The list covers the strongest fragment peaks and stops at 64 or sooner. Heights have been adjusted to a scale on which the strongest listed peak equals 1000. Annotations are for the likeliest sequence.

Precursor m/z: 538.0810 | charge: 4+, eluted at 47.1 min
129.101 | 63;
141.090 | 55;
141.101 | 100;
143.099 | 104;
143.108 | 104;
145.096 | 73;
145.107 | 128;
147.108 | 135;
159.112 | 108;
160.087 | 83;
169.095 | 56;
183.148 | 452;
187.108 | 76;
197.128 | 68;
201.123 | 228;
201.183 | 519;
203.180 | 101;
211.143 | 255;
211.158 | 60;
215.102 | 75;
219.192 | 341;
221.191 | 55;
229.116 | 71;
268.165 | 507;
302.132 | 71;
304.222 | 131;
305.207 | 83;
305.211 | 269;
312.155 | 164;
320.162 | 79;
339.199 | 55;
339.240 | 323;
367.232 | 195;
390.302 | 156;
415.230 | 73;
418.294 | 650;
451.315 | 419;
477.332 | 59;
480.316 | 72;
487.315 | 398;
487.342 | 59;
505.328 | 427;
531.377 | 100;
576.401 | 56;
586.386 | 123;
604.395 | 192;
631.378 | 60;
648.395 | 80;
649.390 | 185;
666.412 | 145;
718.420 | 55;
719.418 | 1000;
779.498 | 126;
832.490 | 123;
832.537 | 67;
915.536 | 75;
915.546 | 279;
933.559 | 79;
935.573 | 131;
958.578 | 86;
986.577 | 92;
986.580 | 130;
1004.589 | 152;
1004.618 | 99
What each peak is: y1 451.32 | y3 666.41 | y4 779.50 | y6 935.57 | b1 418.29 | b2 505.33 | b3 604.40 | b4 719.42 | b6 933.56 | b7 1004.59 | y3-H2O 648.40 | y3-NH3 649.39 | b2-H2O 487.32 | b3-H2O 586.39 | b6-H2O 915.55 | b7-H2O 986.58 | a1 390.30 | a2 477.33 | a3 576.40 | int(AP-CO) 141.10 | int(SV-CO) 159.11 | int(AP) 169.10 | int(PL-CO) 183.15 | int(SV) 187.11 | int(DL-CO) 201.12 | int(PL) 211.14 | int(VD) 215.10 | int(DL) 229.12 | int(PLG) 268.17 | int(SVD) 302.13 | int(APLG) 339.20 | int(PLGV) 367.23 | int(PLGVL) 480.32 | intact tag 305.21
Top candidate: [iTRAQ8plex]-LSVDLTAPLGVLQSK[iTRAQ8plex]
Confidence: 99%
Mods: an iTRAQ 8-plex tag on the N-terminus and an iTRAQ 8-plex tag on K15 | Theoretical neutral mass: 2148.2979 Da | Mass error: -1.4 ppm | Backbone bonds with an ion: 10 of 14 | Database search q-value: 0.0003 | From protein: Myb-binding protein 1A (Mybbp1a, Q7TPV4) | Position in protein: 1098-1112 | Taxon: Mus musculus | Order taken from the database: L5-T6, P8-L9, G10-V11, Q13-S14

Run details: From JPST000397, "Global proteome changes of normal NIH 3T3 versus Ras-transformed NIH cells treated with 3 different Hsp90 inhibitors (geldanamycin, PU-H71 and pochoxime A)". Species sampled: Mus musculus. An isogenic pair of normal and Ras-transformed NIH-3T3 mouse fibroblasts was used to test how three chemically different Hsp90 inhibitors (geldanamycin, PU-H71, pochoxime A) change the proteome, and whether transformed cells are more sensitive. Cells were treated at IC25 doses or with DMSO for 24 h, and the eight conditions were multiplexed with iTRAQ 8-plex in three biological experiments, each fractionated before LC-MS/MS. Experimental condition: material: cultured fibroblast cells; time: 24 h treatment; medium: DMEM with 10% fetal bovine serum; mixed in run: normal NIH-3T3 and Ras-transformed NIH-3T3 cells treated with vehicle (DMSO), geldanamycin, PU-H71 or pochoxime A. Proteins were subjected to digestion with trypsin. Acquisition was done on TripleTOF 5600.